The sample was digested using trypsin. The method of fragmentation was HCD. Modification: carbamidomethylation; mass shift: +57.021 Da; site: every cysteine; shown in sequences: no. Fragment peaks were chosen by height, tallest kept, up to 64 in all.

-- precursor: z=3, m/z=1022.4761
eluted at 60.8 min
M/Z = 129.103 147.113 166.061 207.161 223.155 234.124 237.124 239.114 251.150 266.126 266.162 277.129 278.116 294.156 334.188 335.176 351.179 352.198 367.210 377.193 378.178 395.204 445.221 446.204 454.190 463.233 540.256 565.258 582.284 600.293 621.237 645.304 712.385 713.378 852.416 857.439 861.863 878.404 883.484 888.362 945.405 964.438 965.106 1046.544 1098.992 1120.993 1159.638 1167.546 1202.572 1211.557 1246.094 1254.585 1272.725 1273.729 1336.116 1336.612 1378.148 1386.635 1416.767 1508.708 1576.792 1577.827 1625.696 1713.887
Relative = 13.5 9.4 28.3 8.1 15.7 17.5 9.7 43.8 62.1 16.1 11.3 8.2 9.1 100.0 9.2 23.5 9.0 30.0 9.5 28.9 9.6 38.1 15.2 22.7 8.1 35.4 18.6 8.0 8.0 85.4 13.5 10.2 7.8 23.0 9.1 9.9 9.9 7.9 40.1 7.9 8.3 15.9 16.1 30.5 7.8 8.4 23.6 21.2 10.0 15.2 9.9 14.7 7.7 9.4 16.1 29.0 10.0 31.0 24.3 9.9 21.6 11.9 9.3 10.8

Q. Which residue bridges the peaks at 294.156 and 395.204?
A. The difference is 101.048, which corresponds to threonine (T), residue mass 101.048.

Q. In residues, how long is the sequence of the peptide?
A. Number of residues: 26.

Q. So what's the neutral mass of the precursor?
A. A neutral mass of 3064.406 Da follows from (m/z − 1.00728) × 3.

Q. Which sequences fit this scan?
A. [Carbamyl]-IHTYSSPTFCDHCGSLLYGLIHQGMK
How sure: confident

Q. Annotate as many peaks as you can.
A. b2 (294.16), y5 (600.29), IH internal (251.15), HT internal (239.11), y8 (883.48), b3 (395.20), y4 (463.23), y24^2 (1386.64), y9 (1046.54), y23^2 M+1 (1336.61), b3-H2O (377.19), y13 (1416.77), y10 (1159.64), y3 (335.18), y6 (713.38), y4-NH3 (446.20), y14 (1576.79), y20^2 (1167.55), b4-H2O (540.26), y23^2 (1336.12), HQ internal (266.13), IH-CO internal (223.16), y4-H2O (445.22), y22^2 (1254.59), PTFCD internal (621.24), a1 (129.10), a2 (266.16), b5 (645.30), y15^2 (857.44), a3 (367.21), y1 (147.11), y11 M+1 (1273.73), HQGM internal (454.19), y11 (1272.73)

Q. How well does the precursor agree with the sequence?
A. The calculated value is m/z 1022.4737, and the resulting error is +2.3 ppm.

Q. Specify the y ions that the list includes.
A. y1, y3, y4, y5, y6, y8, y9, y10, y11, y13, y14, y15, y20, y22, y23 and y24.

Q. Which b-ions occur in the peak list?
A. b2, b3 and b5.